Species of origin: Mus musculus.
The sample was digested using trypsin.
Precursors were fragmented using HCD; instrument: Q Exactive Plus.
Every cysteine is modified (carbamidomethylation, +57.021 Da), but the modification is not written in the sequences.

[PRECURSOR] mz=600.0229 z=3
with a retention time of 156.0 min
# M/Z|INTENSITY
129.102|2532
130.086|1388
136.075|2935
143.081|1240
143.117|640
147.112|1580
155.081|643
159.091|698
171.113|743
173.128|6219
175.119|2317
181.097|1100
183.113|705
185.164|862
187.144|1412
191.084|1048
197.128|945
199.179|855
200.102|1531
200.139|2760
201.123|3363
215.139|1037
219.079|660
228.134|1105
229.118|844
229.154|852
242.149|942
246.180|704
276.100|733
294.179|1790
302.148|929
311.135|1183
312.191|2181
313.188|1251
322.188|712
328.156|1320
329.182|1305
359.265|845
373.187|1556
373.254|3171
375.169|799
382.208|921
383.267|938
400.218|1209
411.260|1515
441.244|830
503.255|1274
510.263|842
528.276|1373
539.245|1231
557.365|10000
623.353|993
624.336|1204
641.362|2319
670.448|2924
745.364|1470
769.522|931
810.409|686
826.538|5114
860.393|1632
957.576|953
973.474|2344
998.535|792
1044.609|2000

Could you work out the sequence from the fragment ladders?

At charge 3+, a precursor m/z of 600.0229 gives a neutral mass of 1797.047 Da.

Stepping through the y ions from the C-terminus, beginning from water plus a proton (19.018):
y1 147.112: +128.094 = K
y2 246.180: +99.068 = V
y3 359.265: +113.085 = L/I
y5 557.365: +198.100 = possibly P + T
y6 670.448: +113.083 = L/I
y7 769.522: +99.074 = V
y8 826.538: +57.016 = G
y9 957.576: +131.038 = M
y10 1044.609: +87.033 = S
From the last y ion up to MH+: 753.45 = residues not identified by this step

Series: b; read from: N-terminus; start: a proton (1.007):
b2 201.123: +200.116 = possibly L/I + S, or T + V
b3 329.182: +128.059 = Q
b4 400.218: +71.036 = A
b5 528.276: +128.058 = Q
b6 641.362: +113.086 = L/I

Across the two ladders, b 641.362 to the complement of y 1044.609: 113.09 = L/I

Reading, N- to C-terminus: [200.116]QAQLLSMGVL[198.100]LVK (unresolved stretches are given as masses). Mass does not tell L from I, so L stands for either.

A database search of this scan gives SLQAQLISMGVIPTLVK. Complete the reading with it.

200.116 = SL (calculated 200.116)
198.100 = PT (calculated 198.100)
Calculated mass 1797.043 Da; observed 1797.047 Da.

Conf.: 99%
Labelled peaks:
  129.102 y1-H2O
  130.086 y1-NH3
  147.112 y1
  173.128 a2
  183.113 b2-H2O
  187.144 int. TL-CO
  191.084 int. SM-CO
  197.128 int. TL-H2O
  200.102 int. QA
  201.123 b2
  215.139 int. TL
  219.079 int. SM
  229.154 y2-NH3
  242.149 int. LQ
  246.180 y2
  276.100 int. SMG
  294.179 int. IPT-H2O
  312.191 int. IPT
  313.188 int. LQA
  329.182 b3
  359.265 y3
  375.169 int. SMGV
  382.208 b4-H2O
  400.218 b4
  411.260 int. VIPT
  441.244 int. LQAQ
  510.263 b5-H2O
  528.276 b5
  557.365 y5
  623.353 b6-H2O
  624.336 b6-NH3
  641.362 b6
  670.448 y6
  769.522 y7
  826.538 y8
  957.576 y9
  1044.609 y10